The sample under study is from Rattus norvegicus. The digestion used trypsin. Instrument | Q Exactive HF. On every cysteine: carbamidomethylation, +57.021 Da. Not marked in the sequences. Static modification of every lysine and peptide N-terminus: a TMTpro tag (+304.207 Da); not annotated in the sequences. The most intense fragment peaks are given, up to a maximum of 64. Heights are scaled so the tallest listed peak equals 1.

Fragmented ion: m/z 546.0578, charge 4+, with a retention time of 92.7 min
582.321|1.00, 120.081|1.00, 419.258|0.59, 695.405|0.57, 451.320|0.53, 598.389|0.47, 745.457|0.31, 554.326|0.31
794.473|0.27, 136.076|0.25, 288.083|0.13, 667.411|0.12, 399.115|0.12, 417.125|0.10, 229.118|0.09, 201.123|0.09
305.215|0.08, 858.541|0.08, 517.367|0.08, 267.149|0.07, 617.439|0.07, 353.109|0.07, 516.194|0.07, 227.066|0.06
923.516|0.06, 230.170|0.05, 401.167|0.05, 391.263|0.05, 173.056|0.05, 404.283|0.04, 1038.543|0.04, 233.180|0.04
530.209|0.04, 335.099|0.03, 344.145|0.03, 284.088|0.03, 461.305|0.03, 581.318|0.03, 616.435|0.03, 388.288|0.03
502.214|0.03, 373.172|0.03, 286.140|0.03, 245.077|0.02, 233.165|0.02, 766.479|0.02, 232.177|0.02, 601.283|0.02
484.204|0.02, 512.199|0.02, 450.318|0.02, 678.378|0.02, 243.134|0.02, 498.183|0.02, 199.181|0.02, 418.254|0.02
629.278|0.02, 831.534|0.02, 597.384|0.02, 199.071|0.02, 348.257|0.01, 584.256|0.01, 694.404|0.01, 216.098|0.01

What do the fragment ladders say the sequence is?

Precursor m/z 546.0578, charge 4+, neutral mass 2180.202 Da.

In the y series, reading runs from the C-terminus and begins at water plus a proton (19.018):
y1 451.320: +432.302 = K(+304.21)
y2 598.389: +147.069 = F
y3 745.457: +147.068 = F
y4 858.541: +113.084 = L/I
Subtracting the last y ion from MH+: 1322.67 = a gap, left open

b series, N-terminal end first, starting from the mass of a proton (1.007):
b1 419.258: +418.251 = N with the terminal +304.21
b2 582.321: +163.063 = Y
b3 695.405: +113.084 = L/I
b4 794.473: +99.068 = V
b5 923.516: +129.043 = E
b6 1038.543: +115.027 = D

Given the precursor mass, the b ion at 1038.543 and the y ion at 858.541 break bonds that are 285.13 apart: a mass that would fit E + R, or V + W

Result: NYLVED[gap 285.13]LFFK, incomplete where a mass is shown. L = Leu or Ile.

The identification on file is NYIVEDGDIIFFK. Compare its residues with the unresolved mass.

285.13 Da is GDI, whose residues add up to 285.132.
Total: 2180.201 Da calculated, 2180.202 Da from the precursor.

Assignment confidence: 0.99
Annotation: y1 = 451.320 | y2 = 598.389 | y3 = 745.457 | y4 = 858.541 | b1 = 419.258 | b2 = 582.321 | b3 = 695.405 | b4 = 794.473 | b5 = 923.516 | b6 = 1038.543 | b3-NH3 = 678.378 | a1 = 391.263 | a2 = 554.326 | a3 = 667.411 | a4 = 766.479 | internal-DG = 173.056 | internal-VE-CO = 201.123 | internal-ED-H2O = 227.066 | internal-VE = 229.118 | internal-ED = 245.077 | internal-GDI = 286.140 | internal-DGD = 288.083 | internal-VED = 344.145 | internal-VEDG = 401.167 | internal-EDGD = 417.125 | imm. F = 120.081 | imm. Y = 136.076 | cleaved tag = 305.215